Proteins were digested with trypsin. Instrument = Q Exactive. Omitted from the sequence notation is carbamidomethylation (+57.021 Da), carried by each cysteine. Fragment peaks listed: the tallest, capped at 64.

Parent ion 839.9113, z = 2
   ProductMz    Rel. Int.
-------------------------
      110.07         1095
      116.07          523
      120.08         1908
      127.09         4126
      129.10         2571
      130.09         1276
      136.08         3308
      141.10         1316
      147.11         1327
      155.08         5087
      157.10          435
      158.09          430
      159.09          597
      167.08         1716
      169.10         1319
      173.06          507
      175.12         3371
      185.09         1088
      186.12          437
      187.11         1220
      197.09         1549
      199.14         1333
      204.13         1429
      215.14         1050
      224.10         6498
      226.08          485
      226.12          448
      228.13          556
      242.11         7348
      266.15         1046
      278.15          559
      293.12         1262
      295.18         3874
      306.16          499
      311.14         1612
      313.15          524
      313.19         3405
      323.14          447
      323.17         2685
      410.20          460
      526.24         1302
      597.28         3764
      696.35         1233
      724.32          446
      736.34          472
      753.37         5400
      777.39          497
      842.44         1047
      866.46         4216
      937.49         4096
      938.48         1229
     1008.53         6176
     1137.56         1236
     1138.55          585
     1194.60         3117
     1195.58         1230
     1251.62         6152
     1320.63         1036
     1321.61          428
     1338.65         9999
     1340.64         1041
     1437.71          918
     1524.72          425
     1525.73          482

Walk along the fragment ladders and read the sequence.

At charge 2+, a precursor m/z of 839.9113 gives a neutral mass of 1677.808 Da.

y ions in order from the C-terminus, measured from water plus a proton (19.018):
y1 175.12: +156.10 = R
y2 306.16: +131.04 = M
y4 526.24: +220.08 = perhaps G + Y (order unknown)
y5 597.28: +71.04 = A
y6 696.35: +99.07 = V
y7 753.37: +57.02 = G
y8 866.46: +113.09 = L/I
y9 937.49: +71.03 = A
y10 1008.53: +71.04 = A
y11 1137.56: +129.03 = E
y12 1194.60: +57.04 = G
y13 1251.62: +57.02 = G
y14 1338.65: +87.03 = S
y15 1437.71: +99.06 = V
Whole peptide (MH+) minus the last y ion: 241.11 = a stretch that the mass alone does not identify

The b series goes from the N-terminus, and its starting value is a proton (1.007):
b2 155.08: +154.07 = perhaps G + P (order unknown)
b3 242.11: +87.03 = S

That gives (154.07 Da)SVSGGEAALGVA(220.08 Da)MR; these steps do not settle the rest. L is written for L/I.

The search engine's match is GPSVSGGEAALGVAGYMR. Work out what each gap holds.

GP weighs 154.074, for the gap of 154.07.
GY weighs 220.085, for the gap of 220.08.
Its calculated mass is 1677.814 Da, and the precursor gives 1677.808.

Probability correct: 99%
Interpreted peaks:
127.09 a2
129.10 int(GV-28)
136.08 Y immonium
155.08 b2
157.10 int(GV)
158.09 y1-17
167.08 int(PS-18)
169.10 int(SV-18)
175.12 y1
185.09 int(PS)
187.11 int(SV)
224.10 b3-18
228.13 int(GVA)
242.11 b3
306.16 y2
313.19 int(AALG)
323.17 b4-18
410.20 b5-18
526.24 y4
597.28 y5
696.35 y6
736.34 y7-17
753.37 y7
866.46 y8
937.49 y9
1008.53 y10
1137.56 y11
1194.60 y12
1251.62 y13
1320.63 y14-18
1321.61 y14-17
1338.65 y14
1437.71 y15